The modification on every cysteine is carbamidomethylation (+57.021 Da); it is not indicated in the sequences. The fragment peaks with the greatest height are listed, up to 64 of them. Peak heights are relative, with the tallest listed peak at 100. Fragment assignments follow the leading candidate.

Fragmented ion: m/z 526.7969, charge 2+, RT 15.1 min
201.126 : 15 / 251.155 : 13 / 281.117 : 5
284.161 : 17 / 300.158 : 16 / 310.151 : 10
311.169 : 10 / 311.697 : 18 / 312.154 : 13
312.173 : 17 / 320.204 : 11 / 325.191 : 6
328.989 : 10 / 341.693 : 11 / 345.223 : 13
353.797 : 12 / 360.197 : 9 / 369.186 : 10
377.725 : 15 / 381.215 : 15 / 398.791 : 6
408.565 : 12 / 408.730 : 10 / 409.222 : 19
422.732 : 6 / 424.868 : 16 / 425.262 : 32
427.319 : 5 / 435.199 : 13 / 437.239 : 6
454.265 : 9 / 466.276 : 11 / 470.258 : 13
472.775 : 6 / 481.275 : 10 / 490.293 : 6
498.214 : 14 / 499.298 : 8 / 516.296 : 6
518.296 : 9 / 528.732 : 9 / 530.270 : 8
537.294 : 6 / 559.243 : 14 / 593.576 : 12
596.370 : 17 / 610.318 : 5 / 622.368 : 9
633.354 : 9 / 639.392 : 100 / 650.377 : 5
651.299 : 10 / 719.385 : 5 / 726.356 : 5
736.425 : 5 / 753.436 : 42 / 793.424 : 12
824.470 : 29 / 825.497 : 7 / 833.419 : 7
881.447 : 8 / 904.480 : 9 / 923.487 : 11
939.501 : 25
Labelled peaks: 312.17 is y2; 425.26 is y3; 639.39 is y5; 320.20 is y5(2+); 753.44 is y6; 824.47 is y7; 939.50 is y8; 470.26 is y8(2+); 300.16 is b3; 622.37 is y5-NH3; 610.32 is b6-H2O; 201.13 is a2
Putative IDs: {"LDANLTIHR": 0.99}
Modified residues: none
Molecular formula: C45H77N15O14
Error: +1.7 ppm
Cleavages seen: 6 of 8
Measured neutral mass: 1051.579 Da
Residues whose order the peaks leave open: L5-T6, H8-R9

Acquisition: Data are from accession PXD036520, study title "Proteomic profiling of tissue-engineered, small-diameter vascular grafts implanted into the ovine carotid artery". Sample species: Ovis aries. The protein sample was treated with trypsin for digestion. Acquisition was done on timsTOF Pro.